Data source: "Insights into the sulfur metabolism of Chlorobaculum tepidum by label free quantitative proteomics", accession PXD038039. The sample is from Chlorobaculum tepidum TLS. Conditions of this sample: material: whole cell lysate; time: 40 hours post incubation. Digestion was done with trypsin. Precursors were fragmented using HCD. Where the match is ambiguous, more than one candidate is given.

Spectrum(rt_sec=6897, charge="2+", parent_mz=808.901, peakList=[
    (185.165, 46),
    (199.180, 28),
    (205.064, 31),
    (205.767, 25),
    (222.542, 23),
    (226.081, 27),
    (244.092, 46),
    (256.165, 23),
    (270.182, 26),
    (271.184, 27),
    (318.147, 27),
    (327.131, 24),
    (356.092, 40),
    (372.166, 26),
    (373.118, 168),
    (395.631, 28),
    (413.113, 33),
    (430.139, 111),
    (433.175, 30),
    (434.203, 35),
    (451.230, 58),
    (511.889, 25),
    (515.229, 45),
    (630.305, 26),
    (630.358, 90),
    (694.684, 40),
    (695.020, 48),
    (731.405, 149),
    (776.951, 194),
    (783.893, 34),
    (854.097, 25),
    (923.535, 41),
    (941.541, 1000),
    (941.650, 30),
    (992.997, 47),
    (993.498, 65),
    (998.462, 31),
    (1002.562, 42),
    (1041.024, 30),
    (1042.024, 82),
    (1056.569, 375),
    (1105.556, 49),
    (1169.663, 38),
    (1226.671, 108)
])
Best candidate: ENM[Oxidation]GIDPLTGGEVLR
Reliability: high, 99%
Other possibilities: nothing close
Elemental formula: C67H113N19O25S
Calculated mass: 1615.7876 Da
Bonds covered: 7 of 14
Protein: CobN protein, putative (CT0418, Q8KFA9)
Residues: 335-349
Organism: Chlorobaculum tepidum
Precursor neutral mass: 1615.787 Da
Peak identities: 941.54 = y9, 1056.57 = y10, 373.12 = b3-H2O, 731.41 = y7, 430.14 = b4-H2O, 1226.67 = y12, 630.36 = y6, 244.09 = b2, 923.54 = y9-H2O, 1169.66 = y11, 205.06 = M[Oxidation]G internal, 433.18 = M[Oxidation]GID internal, 226.08 = b2-H2O, 318.15 = M[Oxidation]GI internal, 327.13 = b3-CH4SO